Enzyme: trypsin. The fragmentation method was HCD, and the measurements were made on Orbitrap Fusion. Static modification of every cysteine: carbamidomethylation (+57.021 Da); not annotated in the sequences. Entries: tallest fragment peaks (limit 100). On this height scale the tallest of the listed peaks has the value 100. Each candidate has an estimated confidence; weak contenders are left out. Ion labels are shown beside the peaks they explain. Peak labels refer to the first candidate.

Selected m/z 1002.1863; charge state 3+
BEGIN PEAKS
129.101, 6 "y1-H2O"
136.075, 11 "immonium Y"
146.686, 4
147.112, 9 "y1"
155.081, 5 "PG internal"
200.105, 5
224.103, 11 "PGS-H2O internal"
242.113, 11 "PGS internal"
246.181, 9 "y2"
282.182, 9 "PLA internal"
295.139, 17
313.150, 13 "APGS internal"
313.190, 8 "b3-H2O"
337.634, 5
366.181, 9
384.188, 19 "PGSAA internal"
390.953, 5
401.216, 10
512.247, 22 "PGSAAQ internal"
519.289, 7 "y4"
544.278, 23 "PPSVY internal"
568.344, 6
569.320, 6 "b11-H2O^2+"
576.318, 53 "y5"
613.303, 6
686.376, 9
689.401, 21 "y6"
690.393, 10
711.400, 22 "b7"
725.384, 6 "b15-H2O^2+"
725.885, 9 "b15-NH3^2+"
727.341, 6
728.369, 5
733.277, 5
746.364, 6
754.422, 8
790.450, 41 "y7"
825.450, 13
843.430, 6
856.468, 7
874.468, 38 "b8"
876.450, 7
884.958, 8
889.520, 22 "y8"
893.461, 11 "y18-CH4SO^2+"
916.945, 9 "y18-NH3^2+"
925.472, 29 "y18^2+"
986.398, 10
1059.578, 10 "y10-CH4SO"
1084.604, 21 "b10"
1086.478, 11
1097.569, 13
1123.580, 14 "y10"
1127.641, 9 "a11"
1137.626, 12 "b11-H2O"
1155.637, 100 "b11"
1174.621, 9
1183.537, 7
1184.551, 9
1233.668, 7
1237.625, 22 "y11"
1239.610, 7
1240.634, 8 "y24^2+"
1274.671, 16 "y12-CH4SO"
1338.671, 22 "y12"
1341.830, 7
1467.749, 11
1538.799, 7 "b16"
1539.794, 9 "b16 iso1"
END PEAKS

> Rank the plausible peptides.
1) KTTPPSVYPLAPGSAAQTNSM[+15.9949]VTLGCLVK - almost certain, 99%

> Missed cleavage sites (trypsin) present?
1 missed: after K1.

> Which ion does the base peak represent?
The ion observed at m/z 1155.637 is b11. It represents the first 11 residues (KTTPPSVYPLA), charge 1+.

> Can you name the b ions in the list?
b7, b8, b10, b11 and b16.